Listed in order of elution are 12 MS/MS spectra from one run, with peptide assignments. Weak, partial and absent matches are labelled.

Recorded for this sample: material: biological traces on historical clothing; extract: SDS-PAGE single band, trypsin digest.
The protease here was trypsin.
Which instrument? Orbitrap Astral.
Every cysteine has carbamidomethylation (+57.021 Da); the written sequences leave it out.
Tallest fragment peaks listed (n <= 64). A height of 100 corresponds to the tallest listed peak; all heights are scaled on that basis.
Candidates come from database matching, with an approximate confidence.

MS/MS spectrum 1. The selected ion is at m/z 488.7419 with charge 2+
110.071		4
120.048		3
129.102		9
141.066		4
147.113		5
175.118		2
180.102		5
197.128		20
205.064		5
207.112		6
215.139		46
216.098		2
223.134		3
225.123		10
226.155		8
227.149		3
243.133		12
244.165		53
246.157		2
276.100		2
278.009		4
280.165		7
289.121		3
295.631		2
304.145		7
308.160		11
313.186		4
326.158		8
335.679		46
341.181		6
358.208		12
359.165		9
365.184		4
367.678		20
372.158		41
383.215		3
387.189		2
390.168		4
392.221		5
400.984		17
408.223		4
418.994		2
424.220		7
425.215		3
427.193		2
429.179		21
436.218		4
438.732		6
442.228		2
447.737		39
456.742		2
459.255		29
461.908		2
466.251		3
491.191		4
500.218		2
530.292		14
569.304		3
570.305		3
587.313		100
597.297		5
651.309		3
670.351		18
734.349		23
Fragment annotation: y1 +K (147.113), y2 +P (244.165), y3 +N (358.208), y4 +T (459.255), y5 +A (530.292), y6 +G (587.313), y7 +M[Oxidation] (734.349), y7++ (367.678), y8++ +L (424.220), b2 +EL (243.133), b3 +M[Oxidation] (390.168), y1-H2O (129.102), y2-H2O (226.155), y3-NH3 (341.181), y4-NH3 (442.228), y6-H2O (569.304), y7-CH4SO (670.351), y7-CH4SO++ (335.679), y7-NH3++ (359.165), y8-CH4SO++ (392.221), b2-H2O (225.123), b3-H2O (372.158), b4-H2O (429.179), b5-H2O (500.218), a2 (215.139), precursor-CH4SO++ (456.742), int(M[Oxidation]G) (205.064), int(TN) (216.098), int(M[Oxidation]GA) (276.100)
Proposed sequence: ELM[Oxidation]GATNPK (99%)

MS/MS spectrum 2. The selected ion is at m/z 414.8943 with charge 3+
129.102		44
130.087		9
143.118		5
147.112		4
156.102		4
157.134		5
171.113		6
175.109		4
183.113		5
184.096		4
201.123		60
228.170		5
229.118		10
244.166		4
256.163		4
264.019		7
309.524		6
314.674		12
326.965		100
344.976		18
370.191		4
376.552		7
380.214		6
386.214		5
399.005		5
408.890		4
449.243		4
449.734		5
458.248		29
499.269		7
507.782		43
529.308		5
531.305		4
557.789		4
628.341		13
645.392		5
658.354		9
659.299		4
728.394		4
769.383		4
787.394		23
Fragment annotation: y1 +K (147.112), y2 +P (244.166), y4 +ER (529.308), y5 +E (658.354), y6 +E (787.394), y7++ +K (458.248), y8++ +V (507.782), y9+++ +L (376.552), b2 +DL (229.118), y1-H2O (129.102), y1-NH3 (130.087), y6-H2O (769.383), y7-H2O++ (449.243), y7-NH3++ (449.734), y8-NH3++ (499.269), a2 (201.123), precursor-H2O+++ (408.890), int(VK) (228.170)
Proposed sequence: DLVKEEERPK (99%)

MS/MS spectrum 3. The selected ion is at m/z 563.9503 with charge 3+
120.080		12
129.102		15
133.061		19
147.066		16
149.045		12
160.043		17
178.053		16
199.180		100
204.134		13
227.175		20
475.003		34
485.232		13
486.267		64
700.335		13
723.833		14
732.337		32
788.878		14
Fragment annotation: y2 +GK (204.134), y5 +PNA (486.267), y13++ (732.337), y14++ +L (788.878), b2 +LL (227.175), y1-H2O (129.102), y13-CH4SO++ (700.335), a2 (199.180)
Proposed sequence: LLEDM[Oxidation]TKELDPNAGK (90%)

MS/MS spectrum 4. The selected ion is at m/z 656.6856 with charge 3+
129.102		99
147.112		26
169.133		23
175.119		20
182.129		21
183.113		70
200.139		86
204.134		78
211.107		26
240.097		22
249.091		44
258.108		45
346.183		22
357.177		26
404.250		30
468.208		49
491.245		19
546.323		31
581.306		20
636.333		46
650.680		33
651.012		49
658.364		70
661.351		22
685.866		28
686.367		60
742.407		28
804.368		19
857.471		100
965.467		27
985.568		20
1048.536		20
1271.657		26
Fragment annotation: y1 +K (147.112), y2 +G (204.134), y4 +SL (404.250), y6 +AA (546.323), y7 +D (661.351), y9 +PV (857.471), y10 +K (985.568), y13 +NGD (1271.657), y13++ (636.333), y14++ +V (685.866), y15++ +L (742.407), b3 +QVE (357.177), y1-H2O (129.102), b2-NH3 (211.107), b4-NH3 (468.208), b9-H2O (965.467), a2 (200.139), precursor-H2O+++ (650.680), precursor-NH3+++ (651.012), int(EQ-H2O) (240.097), int(EQ) (258.108)
Proposed sequence: QVEQLVNGDKPVDAASLGK (98%)

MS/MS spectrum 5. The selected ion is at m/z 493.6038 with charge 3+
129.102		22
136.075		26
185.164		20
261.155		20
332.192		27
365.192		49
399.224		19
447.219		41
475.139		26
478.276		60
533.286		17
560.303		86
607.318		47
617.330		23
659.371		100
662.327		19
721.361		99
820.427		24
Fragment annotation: y2 +NK (261.155), y3 +A (332.192), y4 +D (447.219), y5 +L (560.303), y6 +V (659.371), b4 (365.192), b5 +L (478.276), b6 +E (607.318), b7 +N (721.361), b8 +V (820.427), y1-H2O (129.102), int(VLDA) (399.224)
Proposed sequence: HGAVLENVVLDANK (99%)

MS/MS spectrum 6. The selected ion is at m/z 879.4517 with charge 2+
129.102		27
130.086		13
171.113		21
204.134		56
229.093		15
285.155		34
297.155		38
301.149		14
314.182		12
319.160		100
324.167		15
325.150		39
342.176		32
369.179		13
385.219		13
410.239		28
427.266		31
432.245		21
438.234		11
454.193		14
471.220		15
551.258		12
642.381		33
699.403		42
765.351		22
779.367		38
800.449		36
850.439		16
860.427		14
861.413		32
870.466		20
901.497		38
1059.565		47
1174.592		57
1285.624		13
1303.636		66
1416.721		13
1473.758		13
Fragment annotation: y2 +GK (204.134), y3 +D (319.160), y4 +I (432.245), y6 +PL (642.381), y7 +G (699.403), y8 +T (800.449), y9 +T (901.497), y11 +GT (1059.565), y12 +D (1174.592), y13 +E (1303.636), y14 +L (1416.721), b2 +IG (171.113), b3 +N (285.155), b4 +G (342.176), y1-H2O (129.102), y1-NH3 (130.086), y3-H2O (301.149), y13-H2O (1285.624), b4-H2O (324.167), b4-NH3 (325.150), b5-NH3 (438.234), a4 (314.182), int(GNG) (229.093)
Proposed sequence: IGNGLEDGTTTGPLIDGK (99%)

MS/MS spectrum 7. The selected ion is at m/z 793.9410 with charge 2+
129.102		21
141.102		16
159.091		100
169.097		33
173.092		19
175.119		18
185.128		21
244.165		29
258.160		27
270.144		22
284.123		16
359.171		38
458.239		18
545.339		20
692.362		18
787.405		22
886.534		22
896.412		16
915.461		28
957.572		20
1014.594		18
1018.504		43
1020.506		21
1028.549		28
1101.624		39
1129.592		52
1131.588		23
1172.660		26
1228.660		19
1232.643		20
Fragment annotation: y1 +R (175.119), y5 (545.339), y8 +EIV (886.534), y9 +A (957.572), y10 +G (1014.594), y11 +S (1101.624), y12 +A (1172.660), b2 +LA (185.128)
Proposed sequence: LATEASGAEIVTVAVR (99%)

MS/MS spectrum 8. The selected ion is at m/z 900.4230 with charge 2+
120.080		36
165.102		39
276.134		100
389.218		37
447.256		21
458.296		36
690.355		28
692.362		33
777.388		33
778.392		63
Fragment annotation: y4 (458.296), b2 +FQ (276.134), b3 +I (389.218), Imm-F (120.080)
Proposed sequence: FQIIDVCGM[Oxidation]M[Oxidation]DPITK (60%)

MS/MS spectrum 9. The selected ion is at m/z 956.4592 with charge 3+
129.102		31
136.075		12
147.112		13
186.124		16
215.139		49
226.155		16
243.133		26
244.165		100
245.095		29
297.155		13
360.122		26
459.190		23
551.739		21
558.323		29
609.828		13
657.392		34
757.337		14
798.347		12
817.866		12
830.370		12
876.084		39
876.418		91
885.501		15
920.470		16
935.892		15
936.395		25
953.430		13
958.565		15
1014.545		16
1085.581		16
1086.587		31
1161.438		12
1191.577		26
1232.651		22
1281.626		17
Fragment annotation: y1 +K (147.112), y2 +P (244.165), y6 (558.323), y7 +V (657.392), y9 +EV (885.501), y10 +E (1014.545), y11 +A (1085.581), y12 +F (1232.651), b2 +LE (243.133), y1-H2O (129.102), y2-H2O (226.155), a2 (215.139), int(PM[Oxidation]D) (360.122), int(PM[Oxidation]DV) (459.190), Imm-Y (136.075)
Proposed sequence: LEPM[Oxidation]DVEEAGKEYQFAEEVVGGTVPK (90%)

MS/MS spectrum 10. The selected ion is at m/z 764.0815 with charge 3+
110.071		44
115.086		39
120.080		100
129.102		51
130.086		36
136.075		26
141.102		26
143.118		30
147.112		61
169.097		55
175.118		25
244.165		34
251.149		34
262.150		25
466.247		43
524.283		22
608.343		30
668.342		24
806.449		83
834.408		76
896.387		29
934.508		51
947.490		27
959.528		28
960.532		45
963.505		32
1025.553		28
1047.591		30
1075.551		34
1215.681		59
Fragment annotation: y1 +R (175.118), y8 (806.449), y9 +Q (934.508), y10 +L (1047.591), y12 +PA (1215.681), y12++ (608.343), b2 +LH (251.149), b8 (834.408), b9 +I (947.490), b10 +Q (1075.551), y19-NH3++ (963.505), int(PA-CO) (141.102), int(PA) (169.097), Imm-H (110.071), Imm-F (120.080)
Proposed sequence: LHPSLDNGIQPALQGFTGGVLR (90%)

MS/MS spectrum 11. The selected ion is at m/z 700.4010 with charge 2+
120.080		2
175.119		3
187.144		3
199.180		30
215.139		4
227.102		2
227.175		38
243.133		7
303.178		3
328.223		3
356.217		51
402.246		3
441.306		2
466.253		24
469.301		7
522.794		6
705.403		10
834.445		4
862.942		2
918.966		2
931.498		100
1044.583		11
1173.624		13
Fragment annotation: y1 +R (175.119), y2 +Q (303.178), y3 +V (402.246), y6 +GFV (705.403), y7 +E (834.445), y8 +P (931.498), y8++ (466.253), y9 +I (1044.583), y9++ (522.794), y10 +E (1173.624), b2 +LL (227.175), b3 +E (356.217), b4 +I (469.301), a2 (199.180), a3 (328.223), a4 (441.306), int(LE-CO) (215.139), int(PE) (227.102), int(LE) (243.133), Imm-F (120.080)
Proposed sequence: LLEIPEGFVVQR (50%); or LLELPEGFVVQR (50%)

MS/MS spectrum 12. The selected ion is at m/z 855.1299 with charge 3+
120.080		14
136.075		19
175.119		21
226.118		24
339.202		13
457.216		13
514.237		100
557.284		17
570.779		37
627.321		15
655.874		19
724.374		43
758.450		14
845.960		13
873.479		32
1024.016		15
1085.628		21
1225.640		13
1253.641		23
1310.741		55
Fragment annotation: y1 +R (175.119), y8 (758.450), y9 +D (873.479), y11 +LV (1085.628), y13 +PQ (1310.741), y13++ (655.874), b7++ (457.216), b8++ +N (514.237), b9++ +L (570.779), b10 +L (1253.641), b10++ (627.321), b14++ (845.960), a10 (1225.640), int(PQ) (226.118), int(LPQ) (339.202), Imm-Y (136.075)
Proposed sequence: HRYEVNNNLLPQLVDAGLVVSGR (90%)